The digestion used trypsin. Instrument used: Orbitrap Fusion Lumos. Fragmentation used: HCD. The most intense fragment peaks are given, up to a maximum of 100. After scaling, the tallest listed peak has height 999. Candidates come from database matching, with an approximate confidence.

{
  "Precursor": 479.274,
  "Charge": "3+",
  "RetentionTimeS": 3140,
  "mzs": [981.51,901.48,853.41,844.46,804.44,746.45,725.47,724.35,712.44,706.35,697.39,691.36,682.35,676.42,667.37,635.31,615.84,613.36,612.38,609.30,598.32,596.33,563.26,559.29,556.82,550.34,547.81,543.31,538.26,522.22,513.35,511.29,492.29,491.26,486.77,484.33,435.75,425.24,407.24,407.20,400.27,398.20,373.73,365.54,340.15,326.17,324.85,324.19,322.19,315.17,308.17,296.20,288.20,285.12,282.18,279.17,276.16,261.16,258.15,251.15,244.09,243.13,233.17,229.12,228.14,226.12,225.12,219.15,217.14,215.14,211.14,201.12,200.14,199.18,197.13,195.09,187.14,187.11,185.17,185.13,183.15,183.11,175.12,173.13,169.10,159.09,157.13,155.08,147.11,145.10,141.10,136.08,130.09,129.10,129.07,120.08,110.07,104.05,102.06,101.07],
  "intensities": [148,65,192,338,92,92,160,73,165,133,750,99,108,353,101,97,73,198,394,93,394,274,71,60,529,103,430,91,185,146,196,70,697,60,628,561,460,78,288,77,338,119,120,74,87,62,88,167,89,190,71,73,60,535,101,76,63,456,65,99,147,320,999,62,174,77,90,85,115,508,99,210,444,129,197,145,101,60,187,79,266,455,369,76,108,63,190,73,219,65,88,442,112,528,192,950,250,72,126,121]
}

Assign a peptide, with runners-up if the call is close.
[Gln->pyro-Glu]-QVLELGHYLPKR [99%]

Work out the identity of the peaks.
m/z 492.29: y8^2
m/z 556.82: y9^2
m/z 435.75: y7^2
m/z 183.11: a2
m/z 136.08: imm(Y)
m/z 547.81: y9-18^2
m/z 175.12: y1
m/z 676.42: y5
m/z 400.27: y3
m/z 407.24: y6^2
m/z 110.07: imm(H)
m/z 613.36: y10^2
m/z 513.35: y4
m/z 324.19: b3
m/z 102.06: imm(E)
m/z 101.07: imm(Q)
m/z 296.20: a3
m/z 308.17: internal-LGH

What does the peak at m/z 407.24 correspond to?
You are looking at y6^2 at m/z 407.24, which corresponds to the last 6 residues (HYLPKR), charge 2+.

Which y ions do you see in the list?
y1, y3, y4, y5, y6, y7, y8, y9 and y10.

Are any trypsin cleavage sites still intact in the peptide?
1 altogether: after K11.

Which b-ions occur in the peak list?
b3.